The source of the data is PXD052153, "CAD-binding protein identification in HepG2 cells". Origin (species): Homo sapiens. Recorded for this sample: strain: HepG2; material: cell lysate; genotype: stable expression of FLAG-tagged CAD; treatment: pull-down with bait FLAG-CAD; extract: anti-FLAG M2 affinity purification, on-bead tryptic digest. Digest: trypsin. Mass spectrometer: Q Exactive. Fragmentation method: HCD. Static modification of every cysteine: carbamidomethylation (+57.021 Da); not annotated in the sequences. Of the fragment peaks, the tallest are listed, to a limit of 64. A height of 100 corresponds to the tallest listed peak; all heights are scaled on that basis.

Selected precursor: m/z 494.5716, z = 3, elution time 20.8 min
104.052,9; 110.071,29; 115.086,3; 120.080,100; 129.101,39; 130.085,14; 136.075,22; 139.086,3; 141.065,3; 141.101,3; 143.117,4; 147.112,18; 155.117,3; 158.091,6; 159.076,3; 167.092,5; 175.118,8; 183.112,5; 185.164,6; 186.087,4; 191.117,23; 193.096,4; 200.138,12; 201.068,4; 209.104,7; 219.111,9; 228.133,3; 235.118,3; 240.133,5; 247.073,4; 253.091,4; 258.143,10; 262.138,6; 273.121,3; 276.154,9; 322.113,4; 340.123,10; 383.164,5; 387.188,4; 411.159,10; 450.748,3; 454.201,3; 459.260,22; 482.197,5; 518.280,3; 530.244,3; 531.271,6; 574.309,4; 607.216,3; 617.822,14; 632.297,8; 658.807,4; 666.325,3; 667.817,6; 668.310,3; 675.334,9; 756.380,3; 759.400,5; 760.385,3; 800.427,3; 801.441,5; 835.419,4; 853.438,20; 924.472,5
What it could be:
1) FASDHAPHTLEEK	0.99
Elemental formula: C65H96N18O22 | Theoretical neutral mass: 1480.6947 Da | Precursor mass error: -1.1 ppm | Matched intensity: 63% | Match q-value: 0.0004 | Species: Homo sapiens | Neutral mass: 1480.693 Da | Peptide ends: one end was not made by the enzyme
Interpreted peaks:
  147.112 y1
  276.154 y2
  518.280 y4
  756.380 y6
  853.438 y7
  924.472 y8
  531.271 y9 2+
  632.297 y11 2+
  667.817 y12 2+
  219.111 b2
  129.101 y1-H2O
  130.085 y1-NH3
  258.143 y2-H2O
  387.188 y3-H2O
  835.419 y7-H2O
  658.807 y12-H2O 2+
  191.117 a2
  141.065 internal AS-H2O
  159.076 internal AS
  209.104 internal HA
  235.118 internal PH
  253.091 internal DH
  322.113 internal SDH-H2O
  340.123 internal SDH
  411.159 internal ASDH
  110.071 imm H
  120.080 imm F